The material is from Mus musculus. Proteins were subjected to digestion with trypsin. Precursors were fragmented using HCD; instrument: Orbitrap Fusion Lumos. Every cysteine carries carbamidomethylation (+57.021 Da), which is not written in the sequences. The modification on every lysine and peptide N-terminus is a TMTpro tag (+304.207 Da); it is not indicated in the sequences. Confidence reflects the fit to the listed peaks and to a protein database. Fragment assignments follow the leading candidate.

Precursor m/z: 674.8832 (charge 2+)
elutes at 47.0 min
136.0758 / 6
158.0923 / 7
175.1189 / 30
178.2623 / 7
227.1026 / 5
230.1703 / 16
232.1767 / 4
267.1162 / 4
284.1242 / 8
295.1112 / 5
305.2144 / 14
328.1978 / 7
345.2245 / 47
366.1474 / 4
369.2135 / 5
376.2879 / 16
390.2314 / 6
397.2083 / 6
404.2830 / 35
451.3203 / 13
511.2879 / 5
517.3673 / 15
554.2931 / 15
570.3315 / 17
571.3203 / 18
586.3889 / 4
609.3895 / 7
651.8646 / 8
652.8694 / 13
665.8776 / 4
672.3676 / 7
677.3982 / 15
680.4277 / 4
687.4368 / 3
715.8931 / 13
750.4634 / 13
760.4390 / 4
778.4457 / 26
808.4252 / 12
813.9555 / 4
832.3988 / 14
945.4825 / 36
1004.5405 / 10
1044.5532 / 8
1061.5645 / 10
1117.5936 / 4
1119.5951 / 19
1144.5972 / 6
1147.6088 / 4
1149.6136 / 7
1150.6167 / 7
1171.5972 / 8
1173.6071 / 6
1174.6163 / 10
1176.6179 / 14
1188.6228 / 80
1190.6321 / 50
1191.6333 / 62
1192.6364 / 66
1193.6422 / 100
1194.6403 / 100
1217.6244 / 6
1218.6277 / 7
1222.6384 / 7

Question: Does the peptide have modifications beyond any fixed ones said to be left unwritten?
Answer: No reportable modification.

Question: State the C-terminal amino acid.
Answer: That is arginine (R).

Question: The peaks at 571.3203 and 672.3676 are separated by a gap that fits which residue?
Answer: The observed gap, 101.0473, agrees with the residue mass of threonine (T), 101.0477.

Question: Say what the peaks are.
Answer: 158.0923 -> y1-NH3, 175.1189 -> y1, 284.1242 -> internal PEG, 305.2144 -> intact tag, 328.1978 -> y3-NH3, 345.2245 -> y3, 376.2879 -> a1, 397.2083 -> internal PEGI, 404.2830 -> b1, 517.3673 -> b2, 554.2931 -> y5-NH3, 571.3203 -> y5, 665.8776 -> precursor-H2O 2+, 672.3676 -> y6, 677.3982 -> b3, 760.4390 -> b4-H2O, 778.4457 -> b4, 832.3988 -> y7, 945.4825 -> y8, 1004.5405 -> b6, 1061.5645 -> b7

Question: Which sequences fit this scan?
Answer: VLCTPEGIR
Probability correct: 99%